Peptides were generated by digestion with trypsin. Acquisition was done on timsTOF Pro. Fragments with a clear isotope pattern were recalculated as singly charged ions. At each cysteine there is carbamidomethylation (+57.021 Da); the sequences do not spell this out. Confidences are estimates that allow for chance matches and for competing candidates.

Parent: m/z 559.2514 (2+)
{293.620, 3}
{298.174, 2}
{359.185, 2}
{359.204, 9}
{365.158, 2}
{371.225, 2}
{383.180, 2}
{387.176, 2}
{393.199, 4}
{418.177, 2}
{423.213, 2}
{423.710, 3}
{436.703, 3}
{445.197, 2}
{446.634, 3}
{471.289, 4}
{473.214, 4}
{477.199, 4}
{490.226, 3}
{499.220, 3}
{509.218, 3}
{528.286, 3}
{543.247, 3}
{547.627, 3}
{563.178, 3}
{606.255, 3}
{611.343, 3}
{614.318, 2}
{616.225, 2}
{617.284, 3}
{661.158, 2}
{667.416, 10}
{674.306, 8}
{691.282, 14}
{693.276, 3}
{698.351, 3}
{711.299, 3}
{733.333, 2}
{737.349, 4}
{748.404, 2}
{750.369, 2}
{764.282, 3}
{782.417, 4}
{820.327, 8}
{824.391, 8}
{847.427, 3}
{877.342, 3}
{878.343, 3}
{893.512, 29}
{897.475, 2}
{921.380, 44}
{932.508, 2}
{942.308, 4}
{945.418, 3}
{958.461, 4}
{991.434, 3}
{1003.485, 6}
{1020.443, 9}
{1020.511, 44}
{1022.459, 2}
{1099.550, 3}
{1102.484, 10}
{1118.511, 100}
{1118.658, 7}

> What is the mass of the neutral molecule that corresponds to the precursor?
The neutral mass is 1116.488 Da, from (m/z − 1.00728) × 2.

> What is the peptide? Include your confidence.
PVTEGCDPSR
Conf.: 0.99

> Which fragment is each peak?
y(3) at 359.204; y(6) at 691.282; y(7) at 820.327; y(8) at 921.380; y(9) at 1020.443; b(3) at 298.174

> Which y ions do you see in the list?
y3, y6, y7, y8 and y9.

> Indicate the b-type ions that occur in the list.
b3.

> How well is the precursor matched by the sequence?
The deviation from the calculated m/z of 559.2508 is +1.1 ppm.